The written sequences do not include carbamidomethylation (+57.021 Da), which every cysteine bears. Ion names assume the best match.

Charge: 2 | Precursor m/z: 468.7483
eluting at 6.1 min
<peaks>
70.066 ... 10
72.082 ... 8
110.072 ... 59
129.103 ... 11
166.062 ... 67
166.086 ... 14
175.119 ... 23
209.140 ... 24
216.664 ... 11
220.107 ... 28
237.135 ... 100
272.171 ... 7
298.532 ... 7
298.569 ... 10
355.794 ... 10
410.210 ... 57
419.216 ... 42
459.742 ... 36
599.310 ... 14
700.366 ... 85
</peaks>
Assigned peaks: y1 +R = 175.119; y2 +P = 272.171; y5 +EPT = 599.310; y6 +T = 700.366; y7++ +H = 419.216; b2 +VH = 237.135; y7-H2O++ = 410.210; a2 = 209.140; p-H2O++ = 459.742; P immonium = 70.066; V immonium = 72.082; H immonium = 110.072
Ranked matches:
* VHTEPTPR (prob. 99%)
Modified residues: none | Elemental formula: C40H65N13O13 | Theoretical neutral mass: 935.4825 Da | Precursor error: -0.5 ppm | Matched intensity: 75% | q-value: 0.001 | Taxon: Frankia alni | Order not shown by the fragments: E4-T6

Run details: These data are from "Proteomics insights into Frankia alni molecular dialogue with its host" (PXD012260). The sample under study is from Frankia alni ACN14a. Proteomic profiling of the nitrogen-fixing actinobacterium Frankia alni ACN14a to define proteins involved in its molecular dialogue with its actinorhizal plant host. Recorded for this sample: strain: ACN14a. Peptides were generated by digestion with trypsin. The mass spectrometer was Q Exactive.